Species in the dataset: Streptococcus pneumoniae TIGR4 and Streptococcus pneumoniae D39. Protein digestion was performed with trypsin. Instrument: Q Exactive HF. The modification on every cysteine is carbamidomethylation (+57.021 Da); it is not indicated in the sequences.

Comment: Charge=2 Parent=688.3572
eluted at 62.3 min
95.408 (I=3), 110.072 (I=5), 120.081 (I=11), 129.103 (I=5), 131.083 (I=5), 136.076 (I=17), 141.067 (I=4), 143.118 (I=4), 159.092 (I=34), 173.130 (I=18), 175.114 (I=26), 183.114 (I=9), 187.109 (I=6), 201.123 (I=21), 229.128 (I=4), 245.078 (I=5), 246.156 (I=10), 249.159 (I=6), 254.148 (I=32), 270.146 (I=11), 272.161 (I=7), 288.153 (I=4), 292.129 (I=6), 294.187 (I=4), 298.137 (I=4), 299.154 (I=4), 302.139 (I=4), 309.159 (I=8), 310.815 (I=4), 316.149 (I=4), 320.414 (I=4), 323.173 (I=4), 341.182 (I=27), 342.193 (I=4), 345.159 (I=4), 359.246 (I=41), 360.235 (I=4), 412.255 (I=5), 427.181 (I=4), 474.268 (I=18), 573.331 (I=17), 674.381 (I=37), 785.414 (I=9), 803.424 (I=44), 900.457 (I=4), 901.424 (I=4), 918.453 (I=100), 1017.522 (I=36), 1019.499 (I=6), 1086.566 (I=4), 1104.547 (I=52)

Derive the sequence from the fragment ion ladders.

The precursor, m/z 688.3572 with charge state 2+, has neutral mass 1374.700 Da.

y series, read from the C-terminus, starting from water plus a proton (19.018):
y2 246.156: +227.138 = a gap, perhaps A + R, or L/I + N, or Q + V
y3 359.246: +113.090 = L/I
y4 474.268: +115.022 = D
y5 573.331: +99.063 = V
y6 674.381: +101.050 = T
y7 803.424: +129.043 = E
y8 918.453: +115.029 = D
y9 1017.522: +99.069 = V
y10 1104.547: +87.025 = S
Spacing between the final y ion and MH+: 271.16 = a gap, left open

Combined: [271.16 Da]SVDETVDL[227.138 Da]. These steps give only the mass of each gap. Any L could be I.

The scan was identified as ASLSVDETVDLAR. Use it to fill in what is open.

The gap of 271.16 is ASL, calculated 271.153.
The gap of 227.138 is AR, calculated 227.138.
The whole peptide comes to 1374.699 Da, against 1374.700 measured.

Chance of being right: 99%
Annotation: a2 (131.08), b2-H2O (141.07), internal SL-CO (173.13), internal SL-H2O (183.11), internal SV (187.11), internal SL (201.12), y2-NH3 (229.13), internal DE (245.08), y2 (246.16), b3-H2O (254.15), internal SLS-H2O (270.15), b3 (272.16), internal SLS (288.15), internal TVD (316.15), b4-H2O (341.18), y3 (359.25), y4 (474.27), y5 (573.33), y6 (674.38), y7-H2O (785.41), y7 (803.42), y8-NH3 (901.42), y8 (918.45), y9 (1017.52), y10 (1104.55)